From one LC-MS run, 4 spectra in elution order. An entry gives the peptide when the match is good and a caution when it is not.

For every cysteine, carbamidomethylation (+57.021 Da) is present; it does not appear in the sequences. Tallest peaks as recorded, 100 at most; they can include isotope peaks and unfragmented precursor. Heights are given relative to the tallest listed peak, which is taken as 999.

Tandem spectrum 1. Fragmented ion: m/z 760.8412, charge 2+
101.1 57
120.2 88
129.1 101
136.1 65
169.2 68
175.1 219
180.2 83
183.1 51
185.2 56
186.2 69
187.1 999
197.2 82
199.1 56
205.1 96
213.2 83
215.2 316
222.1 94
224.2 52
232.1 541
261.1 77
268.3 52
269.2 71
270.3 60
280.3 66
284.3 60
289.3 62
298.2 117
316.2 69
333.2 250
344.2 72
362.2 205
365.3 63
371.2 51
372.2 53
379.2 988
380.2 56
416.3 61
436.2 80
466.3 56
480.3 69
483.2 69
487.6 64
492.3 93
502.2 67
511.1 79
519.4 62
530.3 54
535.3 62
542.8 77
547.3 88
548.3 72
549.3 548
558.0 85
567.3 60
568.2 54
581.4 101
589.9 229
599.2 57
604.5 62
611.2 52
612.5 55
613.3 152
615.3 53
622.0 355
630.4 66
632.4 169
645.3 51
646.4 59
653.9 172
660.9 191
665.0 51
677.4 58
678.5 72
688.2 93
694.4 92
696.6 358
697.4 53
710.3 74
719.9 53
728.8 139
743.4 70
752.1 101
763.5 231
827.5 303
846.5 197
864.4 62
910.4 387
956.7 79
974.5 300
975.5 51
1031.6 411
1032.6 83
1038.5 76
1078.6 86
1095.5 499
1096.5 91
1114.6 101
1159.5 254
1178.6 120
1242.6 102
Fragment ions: 120.2 F immonium, 175.1 y1, 187.1 a2, 197.2 b2-H2O, 215.2 b2, 232.1 y2, 344.2 b3-H2O, 362.2 b3, 379.2 y3, 380.2 y3 M+1, 492.3 y4, 530.3 b5-NH3, 547.3 b5, 549.3 y5, 653.9 y11++, 694.4 y6-H2O, 710.3 y12++, 752.1 precursor-H2O++, 974.5 y8, 975.5 y8 M+1, 1159.5 y10
Candidate peptides:
#1 TLM(ox)GQMMM(diox)GIFGR - 45%
#2 TLM(ox)GQMM(diox)MGIFGR - 35%
#3 TLM(ox)GQM(diox)MMGIFGR - 10%

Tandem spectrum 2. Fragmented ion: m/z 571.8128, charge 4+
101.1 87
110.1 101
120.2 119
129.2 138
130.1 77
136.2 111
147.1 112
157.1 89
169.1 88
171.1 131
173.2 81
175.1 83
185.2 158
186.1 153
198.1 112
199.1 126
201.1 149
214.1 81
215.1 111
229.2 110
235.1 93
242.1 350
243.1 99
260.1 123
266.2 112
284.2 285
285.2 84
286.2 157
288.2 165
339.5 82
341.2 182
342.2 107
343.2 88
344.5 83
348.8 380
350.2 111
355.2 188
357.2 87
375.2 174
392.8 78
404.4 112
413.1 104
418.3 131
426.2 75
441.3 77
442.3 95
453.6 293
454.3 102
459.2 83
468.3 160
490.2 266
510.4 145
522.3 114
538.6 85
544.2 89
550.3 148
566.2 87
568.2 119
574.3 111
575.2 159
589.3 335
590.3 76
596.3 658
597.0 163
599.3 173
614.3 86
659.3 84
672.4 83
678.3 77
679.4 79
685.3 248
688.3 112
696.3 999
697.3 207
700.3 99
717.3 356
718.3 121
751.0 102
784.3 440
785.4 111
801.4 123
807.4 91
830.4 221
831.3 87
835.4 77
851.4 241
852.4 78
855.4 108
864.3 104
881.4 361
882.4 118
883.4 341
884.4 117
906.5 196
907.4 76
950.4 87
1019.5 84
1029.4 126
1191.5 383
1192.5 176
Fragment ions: 110.1 H immonium, 120.2 F immonium, 147.1 y1, 214.1 a2, 242.1 b2, 266.2 y2-H2O, 284.2 y2, 288.2 b5++, 341.2 b3, 348.8 y6++, 355.2 y3, 418.3 b7++, 441.3 y8++, 468.3 y4, 510.4 b9++, 575.2 b5, 596.3 b11++, 599.3 y5, 678.3 y6-H2O, 679.4 y6-NH3, 688.3 b6, 696.3 y6, 697.3 y6 M+1, 807.4 y7-NH3 or a7, 835.4 b7, 855.4 y16++, 881.4 y8, 882.4 y8 M+1, 906.5 b8, 907.4 b8 M+1, 1019.5 b9, 1191.5 b11, 1192.5 b11 M+1
Candidate peptides:
#1 (+26)-TNVPHIFAIGDIVGQPMLAHK - 85%
#2 something unlisted - 15%
Intensity explained: 43%

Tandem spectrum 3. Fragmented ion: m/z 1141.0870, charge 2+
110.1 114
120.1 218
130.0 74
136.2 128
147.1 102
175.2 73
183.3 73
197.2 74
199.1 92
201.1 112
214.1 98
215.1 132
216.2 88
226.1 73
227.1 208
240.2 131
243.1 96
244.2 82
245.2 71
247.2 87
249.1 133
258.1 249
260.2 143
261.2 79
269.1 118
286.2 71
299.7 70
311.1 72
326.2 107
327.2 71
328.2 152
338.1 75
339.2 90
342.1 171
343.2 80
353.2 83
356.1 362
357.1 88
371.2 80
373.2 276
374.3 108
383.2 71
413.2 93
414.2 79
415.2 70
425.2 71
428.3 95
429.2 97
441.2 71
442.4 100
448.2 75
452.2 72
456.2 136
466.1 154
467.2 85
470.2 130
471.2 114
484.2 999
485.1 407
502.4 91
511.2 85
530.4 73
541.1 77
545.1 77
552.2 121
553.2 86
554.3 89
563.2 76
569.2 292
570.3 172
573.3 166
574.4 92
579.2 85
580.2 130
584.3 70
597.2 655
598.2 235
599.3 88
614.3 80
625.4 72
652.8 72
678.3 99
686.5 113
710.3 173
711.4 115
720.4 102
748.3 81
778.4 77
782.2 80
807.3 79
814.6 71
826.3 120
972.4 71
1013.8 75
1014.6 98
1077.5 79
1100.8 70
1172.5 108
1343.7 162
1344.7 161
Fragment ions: none made
Candidate peptides: not identified

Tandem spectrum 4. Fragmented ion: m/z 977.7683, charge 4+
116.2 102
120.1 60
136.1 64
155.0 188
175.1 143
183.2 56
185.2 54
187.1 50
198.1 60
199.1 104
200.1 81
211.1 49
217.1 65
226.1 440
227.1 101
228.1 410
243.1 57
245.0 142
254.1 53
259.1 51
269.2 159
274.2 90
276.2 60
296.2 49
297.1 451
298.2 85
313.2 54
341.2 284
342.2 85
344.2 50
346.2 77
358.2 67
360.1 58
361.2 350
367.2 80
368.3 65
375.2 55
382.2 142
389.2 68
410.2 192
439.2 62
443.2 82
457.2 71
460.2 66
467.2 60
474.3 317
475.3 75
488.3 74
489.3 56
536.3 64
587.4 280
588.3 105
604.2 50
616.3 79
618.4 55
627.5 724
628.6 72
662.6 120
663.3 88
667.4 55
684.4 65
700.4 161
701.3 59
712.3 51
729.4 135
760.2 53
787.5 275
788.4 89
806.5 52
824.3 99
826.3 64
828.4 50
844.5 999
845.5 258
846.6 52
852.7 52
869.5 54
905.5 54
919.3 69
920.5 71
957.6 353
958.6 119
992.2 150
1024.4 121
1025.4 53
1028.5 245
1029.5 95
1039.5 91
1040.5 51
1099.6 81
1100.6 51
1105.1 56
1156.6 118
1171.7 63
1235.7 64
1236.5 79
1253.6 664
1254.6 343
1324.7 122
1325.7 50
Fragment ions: 120.1 F immonium, 136.1 Y immonium, 175.1 y1, 211.1 b2-NH3, 228.1 b2, 274.2 y2, 313.2 a3, 341.2 b3, 361.2 y3, 460.2 a4, 474.3 y4, 475.3 y4 M+1, 488.3 b4, 587.4 y5, 588.3 y5 M+1, 616.3 b5, 627.5 y13++, 700.4 y6, 701.3 y6 M+1, 712.3 b6-NH3, 729.4 b6, 787.5 y7, 788.4 y7 M+1, 844.5 y8, 845.5 y8 M+1, 869.5 b8-H2O, 957.6 y9, 958.6 y9 M+1, 992.2 b18++, 1024.4 b9, 1025.4 b9 M+1, 1028.5 y10, 1029.5 y10 M+1, 1099.6 y11, 1100.6 y11 M+1, 1156.6 y12, 1171.7 b21++, 1235.7 y13-H2O, 1253.6 y13, 1254.6 y13 M+1, 1324.7 y14, 1325.7 y14 M+1
Candidate peptides:
#1 LNLFQLSAHPGIVQEGYDE(me)TDEIAPGAALGSLLLSVR - 40%
#2 LNLFQLSAHPGIVQEGYDETDE(me)IAPGAALGSLLLSVR - 25%
#3 LNLFQLSAHPGIVQE(me)GYDETDEIAPGAALGSLLLSVR - 10%
#4 LNLFQLSAHPGIVQEGYDETD(me)EIAPGAALGSLLLSVR - 5%
#5 something unlisted - 20%

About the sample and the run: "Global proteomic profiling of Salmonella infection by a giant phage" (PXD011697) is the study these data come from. Species sampled: Salmonella phage SPN3US. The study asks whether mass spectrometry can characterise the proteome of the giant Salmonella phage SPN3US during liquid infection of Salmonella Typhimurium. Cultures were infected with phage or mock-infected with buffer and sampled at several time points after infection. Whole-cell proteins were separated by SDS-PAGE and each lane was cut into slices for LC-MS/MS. Recorded for this sample: material: cells; medium: M9CA medium with glucose. The protein sample was treated with trypsin for digestion. Instrument for these spectra: Orbitrap Fusion Lumos. Expect fragment mass errors of up to 0.5 m/z.